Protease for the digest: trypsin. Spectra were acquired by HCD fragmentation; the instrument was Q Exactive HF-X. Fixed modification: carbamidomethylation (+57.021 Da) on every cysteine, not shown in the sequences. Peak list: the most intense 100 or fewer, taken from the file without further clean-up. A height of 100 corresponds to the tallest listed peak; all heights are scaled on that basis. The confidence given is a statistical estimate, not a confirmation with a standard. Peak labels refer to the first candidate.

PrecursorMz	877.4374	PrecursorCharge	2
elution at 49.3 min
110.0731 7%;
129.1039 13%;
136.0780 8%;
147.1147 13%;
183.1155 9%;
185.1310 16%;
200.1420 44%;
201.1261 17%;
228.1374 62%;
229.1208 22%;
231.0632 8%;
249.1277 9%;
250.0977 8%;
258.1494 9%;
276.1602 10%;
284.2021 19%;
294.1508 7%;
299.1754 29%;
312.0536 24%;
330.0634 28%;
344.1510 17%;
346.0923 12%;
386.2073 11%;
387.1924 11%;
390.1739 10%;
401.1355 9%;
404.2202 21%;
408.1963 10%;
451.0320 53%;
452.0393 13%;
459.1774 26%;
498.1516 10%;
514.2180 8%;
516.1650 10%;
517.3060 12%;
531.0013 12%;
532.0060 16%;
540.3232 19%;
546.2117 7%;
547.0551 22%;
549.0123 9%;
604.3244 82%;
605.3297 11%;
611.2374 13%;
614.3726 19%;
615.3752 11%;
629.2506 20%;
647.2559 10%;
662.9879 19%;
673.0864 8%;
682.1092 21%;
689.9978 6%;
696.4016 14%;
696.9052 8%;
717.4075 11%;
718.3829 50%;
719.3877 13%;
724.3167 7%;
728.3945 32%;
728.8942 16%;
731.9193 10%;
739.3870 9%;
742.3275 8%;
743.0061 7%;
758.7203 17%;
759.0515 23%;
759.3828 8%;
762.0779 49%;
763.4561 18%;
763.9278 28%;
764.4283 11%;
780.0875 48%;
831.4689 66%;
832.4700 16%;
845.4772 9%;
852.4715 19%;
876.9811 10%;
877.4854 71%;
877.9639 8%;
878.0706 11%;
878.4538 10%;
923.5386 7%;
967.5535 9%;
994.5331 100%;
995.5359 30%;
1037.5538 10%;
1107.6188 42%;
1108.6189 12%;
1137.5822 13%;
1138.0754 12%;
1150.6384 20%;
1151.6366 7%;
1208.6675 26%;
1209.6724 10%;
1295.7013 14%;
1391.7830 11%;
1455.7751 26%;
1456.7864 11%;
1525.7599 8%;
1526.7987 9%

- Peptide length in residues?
  The peptide has 15 residues.

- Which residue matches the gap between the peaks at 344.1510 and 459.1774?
  Difference 115.0264, in line with aspartate (D) (residue mass 115.0269).

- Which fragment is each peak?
  y1	147.1147
y2	276.1602
y3	404.2202
y4	517.3060
y6	718.3829
y7	831.4689
y8	994.5331
y9	1107.6188
y10	1208.6675
y11	1295.7013
y13	1525.7599
b2	229.1208
b3	344.1510
b4	459.1774
b5	546.2117
b6	647.2559
y1-H2O	129.1039
y2-H2O	258.1494
y3-H2O	386.2073
y3-NH3	387.1924
b6-H2O	629.2506
b7-H2O	742.3275
a2	201.1261
DDD internal	346.0923
immonium Y	136.0780
y6 13C	719.3877
y7 13C	832.4700
y8 13C	995.5359
y9 13C	1108.6189
y10 13C	1209.6724

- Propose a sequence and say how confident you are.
  LDDDSTLYLNSLQEK
Estimated confidence: confident, 99%
Likely interfering peptide: NIAPYEVHLIPVNM[+15.9949]K/2 at m/z 877.48, with b2 228.1374, y2 294.1508, b3 299.1754, y3 408.1963, y5 604.3244, y6 717.4075, y8 967.5535, b9 1037.5538, b10 1150.6384